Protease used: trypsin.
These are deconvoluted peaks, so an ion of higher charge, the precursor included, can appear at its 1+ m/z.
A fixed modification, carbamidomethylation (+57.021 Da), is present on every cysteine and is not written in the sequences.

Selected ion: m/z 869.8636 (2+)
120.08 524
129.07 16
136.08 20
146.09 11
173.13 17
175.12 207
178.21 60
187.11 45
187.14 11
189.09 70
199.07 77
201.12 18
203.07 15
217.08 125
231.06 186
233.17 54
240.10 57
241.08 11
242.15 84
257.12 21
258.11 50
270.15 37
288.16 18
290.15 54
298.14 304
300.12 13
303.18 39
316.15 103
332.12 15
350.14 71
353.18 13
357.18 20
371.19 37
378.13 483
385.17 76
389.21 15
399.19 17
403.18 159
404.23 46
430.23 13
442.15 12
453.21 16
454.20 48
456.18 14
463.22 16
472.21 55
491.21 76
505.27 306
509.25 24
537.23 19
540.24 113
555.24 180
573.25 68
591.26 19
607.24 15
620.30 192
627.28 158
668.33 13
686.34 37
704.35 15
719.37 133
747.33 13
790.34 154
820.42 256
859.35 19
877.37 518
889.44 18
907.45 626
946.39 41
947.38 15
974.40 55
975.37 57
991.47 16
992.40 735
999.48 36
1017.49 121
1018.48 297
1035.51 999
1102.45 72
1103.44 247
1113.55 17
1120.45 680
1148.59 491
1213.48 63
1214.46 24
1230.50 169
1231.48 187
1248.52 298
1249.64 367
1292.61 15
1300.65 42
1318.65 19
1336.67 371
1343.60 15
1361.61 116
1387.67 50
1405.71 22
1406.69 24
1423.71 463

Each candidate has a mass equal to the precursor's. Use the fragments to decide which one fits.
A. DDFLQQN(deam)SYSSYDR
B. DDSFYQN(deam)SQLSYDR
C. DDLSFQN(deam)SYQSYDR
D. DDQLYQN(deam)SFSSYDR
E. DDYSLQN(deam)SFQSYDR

Best fit: A
Matching b and y ions: 15 for A, 5 for B, 5 for C, 7 for D and 6 for E.

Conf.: 99%
Peak annotations: 175.12 is y(1) +R; 290.15 is y(2) +D; 453.21 is y(3) +Y; 540.24 is y(4) +S; 627.28 is y(5) +S; 790.34 is y(6) +Y; 877.37 is y(7) +S; 992.40 is y(8) +N(deam); 1120.45 is y(9) +Q; 1248.52 is y(10) +Q; 1361.61 is y(11) +L; 231.06 is b(2) +DD; 378.13 is b(3) +F; 491.21 is b(4) +L; 747.33 is b(6) +QQ; 859.35 is y(7)-H2O; 975.37 is y(8)-NH3; 1102.45 is y(9)-H2O; 1103.44 is y(9)-NH3; 1230.50 is y(10)-H2O; 1231.48 is y(10)-NH3; 1343.60 is y(11)-H2O; 203.07 is a(2); 350.14 is a(3); 463.22 is a(4); 242.15 is internal LQ; 257.12 is internal QQ; 120.08 is F immonium; 136.08 is Y immonium